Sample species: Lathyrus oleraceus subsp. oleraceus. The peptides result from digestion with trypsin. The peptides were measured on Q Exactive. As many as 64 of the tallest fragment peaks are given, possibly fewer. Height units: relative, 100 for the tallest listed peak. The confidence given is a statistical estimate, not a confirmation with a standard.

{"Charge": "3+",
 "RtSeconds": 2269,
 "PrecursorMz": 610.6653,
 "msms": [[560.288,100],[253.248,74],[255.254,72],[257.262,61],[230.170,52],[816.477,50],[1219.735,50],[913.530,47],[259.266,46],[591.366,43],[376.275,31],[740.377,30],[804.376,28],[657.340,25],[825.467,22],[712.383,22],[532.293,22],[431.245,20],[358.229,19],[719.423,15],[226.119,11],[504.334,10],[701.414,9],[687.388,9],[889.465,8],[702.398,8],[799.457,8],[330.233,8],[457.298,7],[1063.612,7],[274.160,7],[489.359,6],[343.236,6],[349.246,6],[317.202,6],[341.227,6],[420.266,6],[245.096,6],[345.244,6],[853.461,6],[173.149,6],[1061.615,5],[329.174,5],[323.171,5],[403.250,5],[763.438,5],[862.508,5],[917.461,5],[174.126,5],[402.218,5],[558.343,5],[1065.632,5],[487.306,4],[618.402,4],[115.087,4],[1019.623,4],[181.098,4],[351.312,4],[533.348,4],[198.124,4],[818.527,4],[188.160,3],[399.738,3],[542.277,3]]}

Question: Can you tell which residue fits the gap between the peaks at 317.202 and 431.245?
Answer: A gap of 114.043 fits asparagine (N), residue mass 114.043.

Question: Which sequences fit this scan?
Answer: [TMT6plex]-SNEPM[Oxidation]LPPQSQK[TMT6plex], confident, 99%

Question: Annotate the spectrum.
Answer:
560.288 → b3
230.170 → tag ion
816.477 → y5
913.530 → y6
591.366 → y3
376.275 → y1
740.377 → b5-CH4SO
804.376 → b5
657.340 → b4
532.293 → a3
431.245 → b2
719.423 → y4
226.119 → int PQ
504.334 → y2
701.414 → y4-H2O
889.465 → a6
702.398 → y4-NH3
799.457 → y5-NH3
317.202 → b1
245.096 → int PM[Oxidation]
853.461 → b6-CH4SO
323.171 → int PPQ
403.250 → a2
917.461 → b6
487.306 → y2-NH3
198.124 → int PQ-CO
399.738 → y5-H2O++
542.277 → b3-H2O

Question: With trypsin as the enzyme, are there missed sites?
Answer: No missed cleavages.

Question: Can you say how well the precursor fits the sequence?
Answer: Theory gives m/z 610.6659; the error is then -1.0 ppm.

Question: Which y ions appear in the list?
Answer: y1, y2, y3, y4, y5 and y6.

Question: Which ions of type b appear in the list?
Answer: b1, b2, b3, b4, b5 and b6.